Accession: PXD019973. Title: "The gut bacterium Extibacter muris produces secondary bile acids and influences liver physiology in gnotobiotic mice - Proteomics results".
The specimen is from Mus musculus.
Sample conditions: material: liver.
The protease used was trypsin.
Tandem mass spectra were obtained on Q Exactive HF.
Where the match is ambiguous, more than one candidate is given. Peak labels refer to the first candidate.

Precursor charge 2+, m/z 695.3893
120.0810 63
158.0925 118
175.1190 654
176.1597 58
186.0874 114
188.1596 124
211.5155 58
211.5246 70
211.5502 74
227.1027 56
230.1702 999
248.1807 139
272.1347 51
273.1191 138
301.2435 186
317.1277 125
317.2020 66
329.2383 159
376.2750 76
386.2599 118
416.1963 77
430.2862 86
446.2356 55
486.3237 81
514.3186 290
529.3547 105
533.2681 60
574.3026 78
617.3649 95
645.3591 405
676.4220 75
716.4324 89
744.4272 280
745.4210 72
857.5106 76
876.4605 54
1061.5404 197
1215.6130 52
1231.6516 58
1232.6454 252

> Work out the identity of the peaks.
- y1, 175.1190
- y4, 446.2356
- y5, 533.2681
- y7, 745.4210
- y8, 876.4605
- y10, 1061.5404
- b1, 329.2383
- b2, 386.2599
- b3, 514.3186
- b4, 645.3591
- b5, 744.4272
- b6, 857.5106
- y1-NH3, 158.0925
- y2-H2O, 272.1347
- y2-NH3, 273.1191
- a1, 301.2435
- a3, 486.3237
- a4, 617.3649
- a5, 716.4324
- internal-GQ, 186.0874
- internal-GQM, 317.1277
- internal-GQMV, 416.1963
- whole tag, 230.1702

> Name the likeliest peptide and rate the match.
[+229.1629]-VGQMVISGVDR
Confidence: confident

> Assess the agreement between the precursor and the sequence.
-0.6 ppm, based on a calculated m/z of 695.3897.

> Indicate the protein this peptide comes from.
Perilipin-3 (Plin3, Q9DBG5), residues 185 to 195.

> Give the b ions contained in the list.
b1, b2, b3, b4, b5 and b6.

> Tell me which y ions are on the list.
y1, y4, y5, y7, y8 and y10.